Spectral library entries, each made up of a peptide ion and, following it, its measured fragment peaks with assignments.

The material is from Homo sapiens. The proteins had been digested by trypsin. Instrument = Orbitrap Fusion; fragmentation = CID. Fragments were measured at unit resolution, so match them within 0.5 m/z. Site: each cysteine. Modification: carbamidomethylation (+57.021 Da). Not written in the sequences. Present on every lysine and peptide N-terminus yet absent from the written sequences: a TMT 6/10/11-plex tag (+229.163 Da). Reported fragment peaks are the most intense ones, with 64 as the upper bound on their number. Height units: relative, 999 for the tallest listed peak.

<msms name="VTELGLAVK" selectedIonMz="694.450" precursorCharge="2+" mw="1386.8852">
<mz>230.1 301.2 329.2 376.2 377.1 430.2 473.3 474.3 475.3 515.2 531.2 539.2 546.3 547.2 559.3 616.0 644.4 647.3 648.4 653.3 659.4 662.1 662.8 666.6 671.6 672.5 673.4 676.3 679.5 683.0 684.2 685.4 687.4 688.5 716.4 717.5 729.4 730.3 749.4 767.4 800.5 829.5 830.4 842.5 843.4 867.9 874.0 903.7 911.0 913.4 914.3 915.4 958.6 1012.5 1013.6 1041.5 1059.6 1060.6 1158.6 1229.7 1230.7 1231.7 1232.6 1233.7</mz>
<int>597 195 508 864 74 136 455 354 976 75 123 82 656 84 928 86 101 74 539 81 213 176 180 94 77 940 99 242 88 162 99 454 80 109 891 97 487 116 77 80 78 632 126 664 87 90 110 105 78 687 187 268 299 670 97 108 999 197 268 97 539 553 365 511</int>
<assignment>"" "a1" "b1" "y1" "y1 isotope" "b2" "" "" "y2" "" "a3" "" "y3" "y3 isotope" "b3" "" "a4" "" "" "" "y4" "" "" "" "" "b4" "b4 isotope" "" "" "" "" "precursor-H2O 2+" "" "" "y5" "y5 isotope" "b5" "b5 isotope" "" "" "" "y6" "y6 isotope" "b6" "b6 isotope" "" "" "" "" "b7" "b7 isotope" "" "y7" "b8" "b8 isotope" "" "y8" "y8 isotope" "" "" "" "" "" ""</assignment>
</msms>
Probability correct: 99%

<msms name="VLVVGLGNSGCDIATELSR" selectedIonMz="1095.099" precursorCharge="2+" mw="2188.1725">
<mz>329.2 442.3 443.3 541.1 605.2 635.8 684.2 698.6 790.3 890.6 914.6 954.5 959.4 969.1 981.6 988.0 1022.8 1050.4 1062.3 1063.4 1068.5 1072.5 1078.3 1087.0 1102.9 1117.2 1121.5 1131.5 1146.6 1185.8 1194.7 1198.1 1202.8 1209.5 1210.4 1212.8 1232.5 1239.1 1241.5 1247.8 1249.9 1257.0 1291.5 1296.3 1308.5 1344.5 1353.1 1358.1 1379.6 1380.3 1400.7 1401.6 1406.4 1408.0 1466.3 1492.6 1549.6 1550.8 1648.8 1649.7 1703.6 1748.7 1861.9 1862.6</mz>
<int>368 271 351 543 264 266 242 424 475 471 455 261 269 384 303 259 391 594 327 331 296 999 402 712 340 544 487 260 624 541 556 283 366 263 503 574 483 694 456 281 303 743 648 301 389 390 431 242 311 440 621 769 284 346 292 524 267 564 532 953 250 372 703 318</int>
<assignment>"b1" "b2" "" "" "y5" "" "" "" "" "" "" "" "" "" "b8" "" "" "" "" "" "b9" "" "" "" "" "" "y10" "" "" "" "" "" "" "" "" "" "" "" "" "" "" "" "" "" "" "" "" "" "y13" "" "b12" "" "" "" "" "y14" "y15" "" "y16" "" "" "" "" ""</assignment>
</msms>
Probability correct: 99%

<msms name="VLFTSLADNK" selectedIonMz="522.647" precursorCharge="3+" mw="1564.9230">
<mz>230.0 322.2 330.1 338.7 371.3 376.2 380.3 395.2 432.0 436.7 437.3 445.8 457.3 468.3 473.2 474.4 480.4 481.4 489.3 490.3 502.1 503.3 504.4 505.3 507.5 508.4 510.6 511.2 512.1 513.9 516.8 538.8 539.6 545.4 562.2 571.4 587.2 588.3 589.3 595.9 604.5 605.3 606.2 612.8 659.3 660.4 675.2 676.3 677.4 690.4 691.3 696.3 705.2 706.4 723.4 759.4 777.4 778.3 781.0 890.4 891.3 973.5 1172.2 1300.8</mz>
<int>24 31 24 88 45 209 35 58 32 293 102 337 39 27 32 33 52 999 42 173 72 129 69 32 72 69 104 150 46 122 732 115 24 92 47 28 58 187 63 291 49 443 80 28 63 27 24 144 53 44 29 27 95 47 33 105 98 49 24 65 30 41 25 42</int>
<assignment>"" "" "" "y4 2+" "" "y1" "b5-H2O 2+" "y5 2+" "" "b6-H2O 2+" "" "b6 2+" "" "" "" "" "" "b7 2+" "y7 2+" "y2" "" "" "" "" "" "" "" "" "" "" "precursor-H2O 3+" "b8 2+" "" "" "" "b3-H2O" "" "y3-NH3" "" "b9 2+" "" "y3" "y3 isotope" "" "y4-NH3" "y4-NH3 isotope" "" "y4" "y4 isotope" "b4" "" "" "" "" "" "b5-H2O" "b5" "b5 isotope" "" "b6" "b6 isotope" "" "" ""</assignment>
</msms>
Probability correct: 99%

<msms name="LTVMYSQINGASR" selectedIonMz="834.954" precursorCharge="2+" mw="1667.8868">
<mz>343.2 444.2 445.3 473.2 504.3 543.3 583.3 641.3 674.5 675.5 752.6 803.4 805.7 809.1 810.2 811.3 813.4 815.2 817.3 818.2 819.4 820.4 821.3 824.5 826.4 851.4 857.9 866.0 887.6 908.2 919.2 923.1 925.4 935.3 948.8 949.7 950.5 972.2 995.4 996.6 1003.7 1007.4 1008.1 1009.9 1025.3 1031.3 1044.7 1052.8 1063.3 1122.2 1127.5 1131.5 1174.2 1224.0 1225.4 1226.6 1280.6 1326.6 1327.6 1440.7 1512.7 1513.7 1514.7 1515.7</mz>
<int>273 262 194 217 250 251 167 170 436 332 285 199 214 609 190 446 200 164 254 183 540 308 318 253 713 191 171 190 177 233 241 216 188 250 255 184 167 202 264 409 245 175 195 231 190 210 211 276 198 172 721 247 354 165 298 463 175 193 999 332 507 406 344 179</int>
<assignment>"b1" "b2" "" "" "y5" "b3" "" "" "b4" "" "" "" "" "" "" "" "" "" "" "" "b5-H2O" "b5-H2O isotope" "" "" "" "" "" "" "" "" "" "" "" "" "" "" "" "" "y9" "" "" "" "" "" "" "" "" "" "" "" "" "" "" "" "y11" "" "" "y12" "" "" "" "" "" ""</assignment>
</msms>
Probability correct: 98%